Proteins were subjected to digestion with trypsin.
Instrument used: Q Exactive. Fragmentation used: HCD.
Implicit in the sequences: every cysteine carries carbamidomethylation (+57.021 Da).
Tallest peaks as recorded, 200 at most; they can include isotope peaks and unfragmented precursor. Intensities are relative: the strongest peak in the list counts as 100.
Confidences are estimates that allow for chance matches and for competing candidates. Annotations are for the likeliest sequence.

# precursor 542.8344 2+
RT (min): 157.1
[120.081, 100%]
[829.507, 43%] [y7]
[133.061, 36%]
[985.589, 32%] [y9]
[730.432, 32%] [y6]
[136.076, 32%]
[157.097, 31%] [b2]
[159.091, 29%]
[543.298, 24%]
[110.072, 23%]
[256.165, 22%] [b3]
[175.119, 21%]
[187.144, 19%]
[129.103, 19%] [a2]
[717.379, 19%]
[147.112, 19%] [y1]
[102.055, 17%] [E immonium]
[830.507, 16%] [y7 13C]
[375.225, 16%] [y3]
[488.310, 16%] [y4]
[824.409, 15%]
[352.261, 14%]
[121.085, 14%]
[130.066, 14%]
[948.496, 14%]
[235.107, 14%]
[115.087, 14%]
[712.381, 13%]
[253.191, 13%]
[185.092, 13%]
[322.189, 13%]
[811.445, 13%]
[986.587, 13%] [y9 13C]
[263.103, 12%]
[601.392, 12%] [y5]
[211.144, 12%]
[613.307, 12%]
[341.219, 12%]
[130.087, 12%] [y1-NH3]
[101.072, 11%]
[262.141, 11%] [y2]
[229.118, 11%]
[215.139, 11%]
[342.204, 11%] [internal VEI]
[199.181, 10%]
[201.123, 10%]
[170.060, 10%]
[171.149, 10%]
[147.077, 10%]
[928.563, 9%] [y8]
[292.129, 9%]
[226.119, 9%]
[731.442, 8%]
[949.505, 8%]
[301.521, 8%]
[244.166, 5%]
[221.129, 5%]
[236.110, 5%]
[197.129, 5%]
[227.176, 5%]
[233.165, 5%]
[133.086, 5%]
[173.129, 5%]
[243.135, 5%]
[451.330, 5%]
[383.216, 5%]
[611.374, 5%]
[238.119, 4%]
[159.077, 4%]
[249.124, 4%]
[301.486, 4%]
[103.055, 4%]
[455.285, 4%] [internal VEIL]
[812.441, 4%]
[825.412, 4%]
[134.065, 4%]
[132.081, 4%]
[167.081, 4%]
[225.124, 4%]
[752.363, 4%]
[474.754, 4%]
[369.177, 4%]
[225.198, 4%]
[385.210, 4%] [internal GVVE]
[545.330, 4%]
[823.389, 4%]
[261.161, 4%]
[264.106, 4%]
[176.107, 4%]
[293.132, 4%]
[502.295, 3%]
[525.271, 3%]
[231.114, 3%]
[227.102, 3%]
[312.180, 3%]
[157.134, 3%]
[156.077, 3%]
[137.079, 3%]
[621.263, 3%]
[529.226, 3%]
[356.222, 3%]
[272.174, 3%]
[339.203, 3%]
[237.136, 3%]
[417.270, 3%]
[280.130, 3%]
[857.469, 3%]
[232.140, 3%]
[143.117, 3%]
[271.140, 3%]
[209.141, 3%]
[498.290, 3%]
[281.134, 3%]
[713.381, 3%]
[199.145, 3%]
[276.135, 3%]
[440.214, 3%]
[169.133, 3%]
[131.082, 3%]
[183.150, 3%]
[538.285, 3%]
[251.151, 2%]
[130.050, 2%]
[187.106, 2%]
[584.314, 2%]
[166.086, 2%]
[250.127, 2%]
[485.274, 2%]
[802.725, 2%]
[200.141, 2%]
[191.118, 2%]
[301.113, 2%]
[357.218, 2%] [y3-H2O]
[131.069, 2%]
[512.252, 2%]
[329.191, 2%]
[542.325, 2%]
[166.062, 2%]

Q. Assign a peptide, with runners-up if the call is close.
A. VGVVEILLDK
Match probability: 99%
Runners-up: none in contention

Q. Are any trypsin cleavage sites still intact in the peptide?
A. Count: 0.